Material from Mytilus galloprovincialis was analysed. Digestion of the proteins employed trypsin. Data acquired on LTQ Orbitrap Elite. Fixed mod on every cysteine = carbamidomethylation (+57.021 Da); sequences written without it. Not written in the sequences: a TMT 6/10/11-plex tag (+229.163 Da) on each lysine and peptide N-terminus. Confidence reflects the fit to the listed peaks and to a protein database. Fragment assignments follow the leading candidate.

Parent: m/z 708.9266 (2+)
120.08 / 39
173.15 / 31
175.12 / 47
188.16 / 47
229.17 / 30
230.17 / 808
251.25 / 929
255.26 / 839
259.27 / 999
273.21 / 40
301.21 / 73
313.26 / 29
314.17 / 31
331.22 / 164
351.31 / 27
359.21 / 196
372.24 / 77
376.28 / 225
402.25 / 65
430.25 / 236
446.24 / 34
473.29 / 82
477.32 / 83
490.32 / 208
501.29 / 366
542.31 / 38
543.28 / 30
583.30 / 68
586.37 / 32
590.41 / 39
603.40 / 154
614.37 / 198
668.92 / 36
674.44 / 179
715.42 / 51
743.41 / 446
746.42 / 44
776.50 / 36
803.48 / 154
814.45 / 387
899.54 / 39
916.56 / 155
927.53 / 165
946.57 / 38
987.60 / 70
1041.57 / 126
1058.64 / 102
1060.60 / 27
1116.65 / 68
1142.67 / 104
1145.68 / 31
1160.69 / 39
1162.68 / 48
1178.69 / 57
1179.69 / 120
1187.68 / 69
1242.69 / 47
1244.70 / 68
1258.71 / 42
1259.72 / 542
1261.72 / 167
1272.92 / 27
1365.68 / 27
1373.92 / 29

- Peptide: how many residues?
  Length: 9 residues.

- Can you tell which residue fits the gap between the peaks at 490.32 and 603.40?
  The two peaks differ by 113.08; this matches leucine or isoleucine (L/I), residue mass 113.08.

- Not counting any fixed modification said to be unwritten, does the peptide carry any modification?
  No, none to report.

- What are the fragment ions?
  - y1 +K, 376.28
- y2 +N, 490.32
- y3 +I, 603.40
- y4 +A, 674.44
- y5 +E, 803.48
- y6 +L, 916.56
- y7 +A, 987.60
- y8 +A, 1058.64
- b1 +E, 359.21
- b2 +A, 430.25
- b3 +A, 501.29
- b4 +L, 614.37
- b5 +E, 743.41
- b6 +A, 814.45
- b7 +I, 927.53
- b8 +N, 1041.57
- y3-NH3, 586.37
- y6-NH3, 899.54
- a1, 331.22
- a2, 402.25
- a3, 473.29
- a5, 715.42
- internal ALE, 314.17
- tag ion, 230.17

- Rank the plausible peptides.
  EAALEAINK (very high, 99%)

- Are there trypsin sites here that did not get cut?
  No.

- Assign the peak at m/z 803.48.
  That's y5 at m/z 803.48, in other words the last 5 residues (EAINK), charge 1+.